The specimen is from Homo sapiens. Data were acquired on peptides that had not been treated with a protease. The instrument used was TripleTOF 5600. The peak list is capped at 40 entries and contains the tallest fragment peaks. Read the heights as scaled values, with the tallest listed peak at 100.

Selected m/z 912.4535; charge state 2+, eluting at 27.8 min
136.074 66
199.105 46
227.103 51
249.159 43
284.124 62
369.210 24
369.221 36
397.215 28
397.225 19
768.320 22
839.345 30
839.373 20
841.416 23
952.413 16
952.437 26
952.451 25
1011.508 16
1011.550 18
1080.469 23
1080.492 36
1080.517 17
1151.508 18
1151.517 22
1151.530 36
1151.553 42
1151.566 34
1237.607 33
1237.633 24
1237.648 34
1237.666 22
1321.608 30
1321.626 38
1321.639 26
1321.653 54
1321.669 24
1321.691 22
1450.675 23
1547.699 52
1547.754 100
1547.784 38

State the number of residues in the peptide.
16 residues in total.

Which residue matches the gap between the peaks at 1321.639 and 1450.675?
Difference 129.036, in line with glutamate (E) (residue mass 129.043).

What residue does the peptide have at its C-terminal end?
Residue: glutamate (E).

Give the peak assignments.
ion	m/z
Y immonium	136.074
a2	249.159
internal PEG	284.124
y6	768.320
y7	839.345
y8	952.437
y9	1080.492
y10	1151.530
y12	1321.639
y13	1450.675
y14	1547.754

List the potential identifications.
1. LYPEGLAQLARADDYE - 99%

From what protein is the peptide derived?
V-type proton ATPase subunit d 1 (ATP6V0D1, P61421), residues 247 to 262.